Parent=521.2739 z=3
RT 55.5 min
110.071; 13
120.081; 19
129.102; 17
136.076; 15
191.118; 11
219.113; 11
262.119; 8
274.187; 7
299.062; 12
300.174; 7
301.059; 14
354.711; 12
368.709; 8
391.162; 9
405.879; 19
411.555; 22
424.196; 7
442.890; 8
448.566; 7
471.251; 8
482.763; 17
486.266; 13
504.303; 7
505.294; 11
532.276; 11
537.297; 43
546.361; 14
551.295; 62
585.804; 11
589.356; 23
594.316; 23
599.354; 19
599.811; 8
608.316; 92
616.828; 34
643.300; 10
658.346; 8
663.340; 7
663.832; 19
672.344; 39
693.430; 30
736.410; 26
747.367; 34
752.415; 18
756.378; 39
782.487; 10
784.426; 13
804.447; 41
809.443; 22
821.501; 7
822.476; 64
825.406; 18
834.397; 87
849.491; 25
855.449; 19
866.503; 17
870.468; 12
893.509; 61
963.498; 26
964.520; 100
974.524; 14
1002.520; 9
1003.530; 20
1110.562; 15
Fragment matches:
| m/z | ion |
|---|---|
| 486.266 | b4 |
| 599.354 | b5 +L |
| 736.410 | b6 +H |
| 368.709 | b6^2 |
| 849.491 | b7 +L |
| 964.520 | b8 +D |
| 482.763 | b8^2 |
| 551.295 | b9^2 +H |
| 608.316 | b10^2 +N |
| 672.344 | b11^2 +Q |
| 663.340 | b11-H2O^2 |
| 663.832 | b11-NH3^2 |
| 821.501 | a7 |
| 110.071 | immonium H |
Proposed peptide: SLRELHLDHNQIS (99%)
PTMs: none; Precursor mass error: -0.6 ppm; Share of listed intensity explained: 31%; Backbone bonds with an ion: 8 of 12; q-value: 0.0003; Observed mass: 1560.800 Da; Residues the ladder does not order: S1-E4, I12-S13

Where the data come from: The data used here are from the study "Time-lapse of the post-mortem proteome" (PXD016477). Source organism: Mus musculus. Conditions of this sample: strain: CBB6F1; material: mandible (dentary); genotype: wild type; treatment: post-mortem at 21 °C; time: 24 h post-mortem. Digestion was done with trypsin. The instrument in this experiment was Q Exactive.